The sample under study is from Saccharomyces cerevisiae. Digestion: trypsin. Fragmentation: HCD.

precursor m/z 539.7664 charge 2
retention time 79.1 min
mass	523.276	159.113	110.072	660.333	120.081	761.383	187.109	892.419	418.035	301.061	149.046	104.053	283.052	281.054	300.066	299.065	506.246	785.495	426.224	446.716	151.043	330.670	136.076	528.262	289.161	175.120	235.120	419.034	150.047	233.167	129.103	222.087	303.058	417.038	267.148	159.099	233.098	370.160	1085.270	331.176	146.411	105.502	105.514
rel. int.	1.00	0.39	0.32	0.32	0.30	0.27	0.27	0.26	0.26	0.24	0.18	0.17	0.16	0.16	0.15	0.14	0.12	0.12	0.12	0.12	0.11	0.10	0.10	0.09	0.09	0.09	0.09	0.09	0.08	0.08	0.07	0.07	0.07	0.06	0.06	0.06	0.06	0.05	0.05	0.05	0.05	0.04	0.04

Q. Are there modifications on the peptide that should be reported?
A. No.

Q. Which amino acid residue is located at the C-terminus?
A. Arginine, i.e. R.

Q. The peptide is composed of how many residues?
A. 9 residues long.

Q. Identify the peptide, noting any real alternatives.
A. SVMTHPHNR (confidence 99%)

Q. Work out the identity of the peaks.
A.
m/z 104.053: Imm-M
m/z 110.072: Imm-H
m/z 159.113: a2
m/z 175.120: y1
m/z 187.109: b2
m/z 233.098: int(MT)
m/z 235.120: int(HP)
m/z 289.161: y2
m/z 330.670: y5++
m/z 426.224: y3
m/z 446.716: y7++
m/z 506.246: y4-NH3
m/z 523.276: y4
m/z 660.333: y5
m/z 761.383: y6
m/z 892.419: y7

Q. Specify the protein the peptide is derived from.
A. Small ribosomal subunit protein mS29 (RSM23, Q01163), residues 260 to 268.